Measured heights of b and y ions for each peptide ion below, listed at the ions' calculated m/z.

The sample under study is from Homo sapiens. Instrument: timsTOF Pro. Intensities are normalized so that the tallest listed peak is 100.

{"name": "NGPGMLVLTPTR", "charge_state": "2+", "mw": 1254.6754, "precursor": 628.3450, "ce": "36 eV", "mz": [276.167, 326.146, 373.219, 474.267, 587.351, 782.423, 883.471], "relInt": [28.9, 70.0, 100.0, 62.2, 70.0, 77.8, 76.7], "assignment": ["y2", "b4", "y3", "y4", "y5", "b8", "b9"]}

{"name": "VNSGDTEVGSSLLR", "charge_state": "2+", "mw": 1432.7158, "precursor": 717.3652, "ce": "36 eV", "mz": [301.151, 358.172, 488.319, 574.247, 575.351, 632.373, 703.289, 731.441, 860.484, 961.531, 1133.580, 1220.612], "relInt": [67.3, 54.4, 60.4, 54.4, 40.6, 88.1, 100.0, 81.2, 48.5, 64.4, 32.7, 42.6], "assignment": ["b3", "b4", "y4", "b6", "y5", "y6", "b7", "y7", "y8", "y9", "y11", "y12"]}

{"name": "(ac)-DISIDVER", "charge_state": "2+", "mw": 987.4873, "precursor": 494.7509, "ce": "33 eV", "mz": [358.161, 403.230, 518.257, 631.341, 685.340], "relInt": [42.7, 63.1, 47.6, 100.0, 39.8], "assignment": ["b3", "y3", "y4", "y5", "b6"]}